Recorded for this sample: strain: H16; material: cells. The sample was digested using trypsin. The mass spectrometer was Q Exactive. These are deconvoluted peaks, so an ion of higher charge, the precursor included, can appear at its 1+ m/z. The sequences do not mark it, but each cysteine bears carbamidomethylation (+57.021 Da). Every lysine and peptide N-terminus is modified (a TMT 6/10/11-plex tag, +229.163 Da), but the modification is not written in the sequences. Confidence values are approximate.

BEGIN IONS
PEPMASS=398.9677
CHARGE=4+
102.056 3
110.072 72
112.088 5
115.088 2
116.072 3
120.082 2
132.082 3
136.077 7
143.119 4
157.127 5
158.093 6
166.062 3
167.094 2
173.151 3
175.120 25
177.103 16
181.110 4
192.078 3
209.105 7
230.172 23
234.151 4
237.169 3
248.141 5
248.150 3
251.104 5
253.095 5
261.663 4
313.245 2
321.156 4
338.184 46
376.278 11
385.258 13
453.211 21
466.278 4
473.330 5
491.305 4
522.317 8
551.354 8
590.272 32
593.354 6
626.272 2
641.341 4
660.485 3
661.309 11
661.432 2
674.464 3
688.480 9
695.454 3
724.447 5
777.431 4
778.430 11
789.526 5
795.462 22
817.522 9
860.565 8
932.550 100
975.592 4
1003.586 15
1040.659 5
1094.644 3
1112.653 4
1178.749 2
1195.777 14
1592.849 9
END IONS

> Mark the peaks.
E immonium: 102.06
H immonium: 110.07
R-NH3 immonium: 112.09
Y immonium: 136.08
y1-NH3: 158.09
y1: 175.12
internal AH-CO: 181.11
internal AH: 209.11
cleaved tag: 230.17
internal HD: 253.10
y2-NH3: 321.16
y2: 338.18
y3: 453.21
y4: 590.27
a2: 660.49
y5: 661.31
b2: 688.48
a3: 789.53
b3: 817.52
b4: 932.55
a5: 975.59
b5: 1003.59
precursor: 1592.85

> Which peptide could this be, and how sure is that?
1. TKEDAHDYR - 99%

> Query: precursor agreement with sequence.
The calculated m/z is 398.9663, so the error is +3.6 ppm.

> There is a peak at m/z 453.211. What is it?
Assignment for m/z 453.211: y3, i.e. the last 3 residues (DYR), charge 1+.